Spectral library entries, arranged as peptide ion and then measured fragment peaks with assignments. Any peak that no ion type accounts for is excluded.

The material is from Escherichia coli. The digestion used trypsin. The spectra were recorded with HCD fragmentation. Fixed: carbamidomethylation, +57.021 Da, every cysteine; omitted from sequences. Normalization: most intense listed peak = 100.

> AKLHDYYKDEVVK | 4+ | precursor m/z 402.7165
• 225.645: 41 (b4++)
• 246.181: 87 (y2+)
• 432.550: 74 (y10+++)
• 470.242: 65 (y11+++)
• 474.288: 48 (y4+)
• 512.940: 39 (y12+++)
• 579.785: 57 (y9++)
• 589.320: 100 (y5+)
• 632.304: 63 (b10++)
• 648.320: 75 (y10++)
• 717.414: 63 (y6+)
Conf.: near certain, 99%

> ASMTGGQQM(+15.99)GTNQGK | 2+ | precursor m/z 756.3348
• 159.076: 28 (b2+)
• 204.134: 69 (y2+)
• 205.101: 15 (int(MT-CO))
• 233.096: 18 (int(MT))
• 272.106: 51 (b3-H2O+)
• 315.165: 21 (y3-NH3+)
• 332.193: 24 (y3+)
• 391.164: 21 (b4+)
• 429.210: 17 (y4-NH3+)
• 446.236: 43 (y4+)
• 547.283: 21 (y5+)
• 603.266: 19 (y12-NH3++)
• 604.306: 100 (y6+)
• 611.777: 32 (y12++)
• 677.295: 18 (y13++)
• 687.343: 21 (y7-CH4SO+)
• 747.326: 16 (precursor-H2O++)
• 747.832: 19 (precursor-H2O++ iso1)
• 751.340: 50 (y7+)
• 862.372: 32 (y8-NH3+)
• 879.399: 35 (y8+)
• 1000.486: 17 (y10-CH4SO+)
• 1057.502: 43 (y11-CH4SO+)
• 1064.480: 40 (y10+)
• 1104.479: 20 (y11-NH3+)
• 1121.501: 96 (y11+)
• 1158.548: 22 (y12-CH4SO+)
• 1222.553: 45 (y12+)
Conf.: near certain, 99%

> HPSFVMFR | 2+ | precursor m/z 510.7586
• 157.097: 6 (int(PS-CO))
• 175.119: 18 (y1+)
• 185.091: 7 (int(PS))
• 235.119: 70 (b2+)
• 442.229: 14 (y7++)
• 453.223: 6 (y3+)
• 501.753: 58 (precursor-H2O++)
• 552.298: 11 (y4+)
• 699.366: 28 (y5+)
• 768.387: 25 (y6-H2O+)
• 786.397: 59 (y6+)
• 865.448: 8 (y7-H2O+)
• 866.431: 6 (y7-NH3+)
• 883.450: 100 (y7+)
Conf.: near certain, 99%

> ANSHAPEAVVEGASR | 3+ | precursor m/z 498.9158
• 175.119: 47 (y1+)
• 201.123: 14 (int(VE-CO))
• 229.118: 12 (int(VE))
• 390.210: 80 (y4+)
• 410.176: 12 (b4+)
• 453.224: 13 (a5+)
• 481.214: 43 (b5+)
• 501.240: 15 (y5-H2O+)
• 519.252: 100 (y5+)
• 618.321: 81 (y6+)
• 707.312: 25 (b7+)
• 717.383: 11 (y7+)
• 778.348: 65 (b8+)
• 877.417: 48 (b9+)
Conf.: near certain, 99%